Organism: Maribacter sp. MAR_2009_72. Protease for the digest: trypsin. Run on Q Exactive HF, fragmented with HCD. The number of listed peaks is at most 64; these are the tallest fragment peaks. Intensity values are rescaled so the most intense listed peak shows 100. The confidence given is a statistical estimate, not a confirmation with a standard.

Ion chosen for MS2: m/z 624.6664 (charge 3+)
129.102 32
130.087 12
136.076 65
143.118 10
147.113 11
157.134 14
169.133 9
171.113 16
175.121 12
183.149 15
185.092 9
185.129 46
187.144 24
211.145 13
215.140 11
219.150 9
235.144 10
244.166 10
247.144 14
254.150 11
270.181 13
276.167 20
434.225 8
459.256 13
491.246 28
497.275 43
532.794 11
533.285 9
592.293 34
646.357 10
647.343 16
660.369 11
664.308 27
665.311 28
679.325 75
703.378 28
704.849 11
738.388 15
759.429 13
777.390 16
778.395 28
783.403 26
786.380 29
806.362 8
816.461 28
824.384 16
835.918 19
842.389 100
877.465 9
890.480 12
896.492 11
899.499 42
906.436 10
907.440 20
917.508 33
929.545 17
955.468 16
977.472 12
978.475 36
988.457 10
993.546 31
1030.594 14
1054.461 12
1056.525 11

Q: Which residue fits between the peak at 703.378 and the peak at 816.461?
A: The two peaks differ by 113.083; this matches leucine or isoleucine (L/I), residue mass 113.084.

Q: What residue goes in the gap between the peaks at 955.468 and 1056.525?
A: The step is 101.057; threonine (T) has residue mass 101.048 and matches it.

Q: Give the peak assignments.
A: y1 +K = 147.113, y4 +GTE = 434.225, y5 +G = 491.246, y6 +T = 592.293, y7 +S = 679.325, y8 +Y = 842.389, y9 +I = 955.468, y10 +T = 1056.525, b2 +KF = 276.167, b5 +QEL = 646.357, b6 +G = 703.378, b7 +I = 816.461, b8 +T = 917.508, b8(2+) = 459.256, b9 +I = 1030.594, y1-H2O = 129.102, y1-NH3 = 130.087, y8-H2O = 824.384, b8-H2O = 899.499, int(IT-CO) = 187.144, int(IT) = 215.140, imm Y = 136.076

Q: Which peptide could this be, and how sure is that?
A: KFQELGITIYSTGGTEK
How sure: high, 99%
Probably co-isolated: LGVAELGETAMR/2 at m/z 623.83, with b2 = 171.113, b3 = 270.181, y6 = 664.308, y7 = 777.390, y8 = 906.436, y9 = 977.472